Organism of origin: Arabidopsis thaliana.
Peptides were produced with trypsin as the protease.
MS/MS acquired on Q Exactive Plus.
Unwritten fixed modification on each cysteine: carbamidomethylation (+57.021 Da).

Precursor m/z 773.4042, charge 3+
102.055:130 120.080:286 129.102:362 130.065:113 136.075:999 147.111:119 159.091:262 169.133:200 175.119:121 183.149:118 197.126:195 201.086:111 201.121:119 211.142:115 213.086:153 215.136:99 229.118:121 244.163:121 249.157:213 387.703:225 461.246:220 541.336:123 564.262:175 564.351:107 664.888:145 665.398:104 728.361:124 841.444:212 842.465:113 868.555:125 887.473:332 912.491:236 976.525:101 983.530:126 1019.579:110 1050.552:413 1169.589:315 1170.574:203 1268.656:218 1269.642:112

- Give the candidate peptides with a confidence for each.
  KADNIWLAAEGVYLPLNESSK
Conf.: 99%

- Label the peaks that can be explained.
  147.111 (y1), 564.262 (y5), 387.703 (y7²⁺), 887.473 (y8), 1050.552 (y9), 728.361 (b6), 841.444 (b7), 912.491 (b8), 983.530 (b9), 1169.589 (b11), 1268.656 (b12), 129.102 (y1-H2O), 183.149 (internal LP-CO), 201.086 (internal AE), 211.142 (internal LP), 102.055 (immonium E), 136.075 (immonium Y), 159.091 (immonium W)